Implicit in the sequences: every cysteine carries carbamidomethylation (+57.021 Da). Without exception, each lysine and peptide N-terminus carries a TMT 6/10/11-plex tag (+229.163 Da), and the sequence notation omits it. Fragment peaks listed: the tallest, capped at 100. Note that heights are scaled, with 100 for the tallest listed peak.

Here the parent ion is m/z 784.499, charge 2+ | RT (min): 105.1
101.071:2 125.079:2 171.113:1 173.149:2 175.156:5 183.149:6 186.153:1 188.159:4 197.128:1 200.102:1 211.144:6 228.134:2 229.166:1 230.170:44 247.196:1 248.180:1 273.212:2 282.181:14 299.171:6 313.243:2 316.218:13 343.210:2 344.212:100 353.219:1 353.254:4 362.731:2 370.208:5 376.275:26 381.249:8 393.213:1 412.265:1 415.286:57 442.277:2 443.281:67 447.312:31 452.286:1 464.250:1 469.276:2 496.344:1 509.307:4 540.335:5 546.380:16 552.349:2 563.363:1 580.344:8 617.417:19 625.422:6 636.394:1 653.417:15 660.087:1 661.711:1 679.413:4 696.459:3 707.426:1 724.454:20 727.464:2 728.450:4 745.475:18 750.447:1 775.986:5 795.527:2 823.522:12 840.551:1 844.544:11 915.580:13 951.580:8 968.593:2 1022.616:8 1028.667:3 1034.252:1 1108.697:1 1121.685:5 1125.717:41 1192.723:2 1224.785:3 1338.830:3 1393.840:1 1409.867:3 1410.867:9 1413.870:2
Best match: NVPIAVQAVAK
Assignment confidence: very high
Mods: only the fixed ones
Elemental formula: C66[13C]8H128N16[15N]2O18
Matched intensity: 89%
Taxon: Mus musculus
Precursor neutral mass: 1566.983 Da
Assigned peaks: 344.212 -> b1 | 443.281 -> b2 | 415.286 -> a2 | 230.170 -> cleaved tag | 1125.717 -> y9 | 447.312 -> y2 | 376.275 -> y1 | 724.454 -> b5 | 617.417 -> y4 | 745.475 -> y5 | 546.380 -> y3 | 653.417 -> b4 | 282.181 -> int. PIA | 915.580 -> y7 | 316.218 -> a1 | 823.522 -> b6 | 844.544 -> y6 | 580.344 -> int. PIAVQA | 381.249 -> int. VPIA | 951.580 -> b7 | 1022.616 -> b8 | 183.149 -> int. PI-CO | 299.171 -> int. AVQ | 211.144 -> int. PI | 625.422 -> a4 | 1121.685 -> b9 | 540.335 -> b3 | 370.208 -> int. AVQA | 775.986 -> precursor-NH3 2+ | 509.307 -> int. PIAVQ | 728.450 -> y5-NH3 | 1224.785 -> y10 | 1028.667 -> y8 | 696.459 -> a5 | 1192.723 -> b10 | 228.134 -> int. VQ | 795.527 -> a6 | 101.071 -> Q immonium | 707.426 -> b5-NH3 | 200.102 -> int. QA | 171.113 -> int. AV | 563.363 -> y9 2+ | 1108.697 -> y9-NH3 | 636.394 -> b4-NH3 | 197.128 -> int. VP

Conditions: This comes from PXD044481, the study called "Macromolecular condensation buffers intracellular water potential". organism=Mus musculus. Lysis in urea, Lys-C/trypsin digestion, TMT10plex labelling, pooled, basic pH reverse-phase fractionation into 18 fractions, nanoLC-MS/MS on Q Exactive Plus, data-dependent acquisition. Recorded for this sample: material: primary lung fibroblasts; tmt channels: control, hypoosmotic, hyperosmotic, low temperature, high temperature (duplicates) mixed in one run. The protease here was trypsin. Precursor fragmentation: HCD.